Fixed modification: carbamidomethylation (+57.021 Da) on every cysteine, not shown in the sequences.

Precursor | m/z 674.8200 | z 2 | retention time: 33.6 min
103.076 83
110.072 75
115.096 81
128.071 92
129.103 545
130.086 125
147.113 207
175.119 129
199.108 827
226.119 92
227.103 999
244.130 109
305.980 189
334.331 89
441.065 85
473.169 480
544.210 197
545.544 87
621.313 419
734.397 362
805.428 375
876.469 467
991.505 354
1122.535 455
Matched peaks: y1 +R at 175.119, y5 at 621.313, y6 +I at 734.397, y7 +A at 805.428, y8 +A at 876.469, y9 +D at 991.505, y10 +M at 1122.535, b2 +[Delta:H(2)C(2)]-AE at 227.103, b4 +MD at 473.169, b5 +A at 544.210, a2 at 199.108
Ranked matches:
1. [Delta:H(2)C(2)]-AEMDAAIASCKR - 0.85
2. other - 0.15
Share of listed intensity explained: 73% | Cleavages seen: 7 of 11 | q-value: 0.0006 | From protein: Methylmalonate-semialdehyde/malonate-semialdehyde dehydrogenase [acylating], mitochondrial (ALDH6A1, Q02252) | Taxon: Homo sapiens

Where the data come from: The biological material was derived from Homo sapiens. Sample conditions: run type: fraction series; material: kidney cortex biopsy, pooled; fraction: gel slice 13. Proteolysis: trypsin. Spectra were acquired on Q Exactive HF.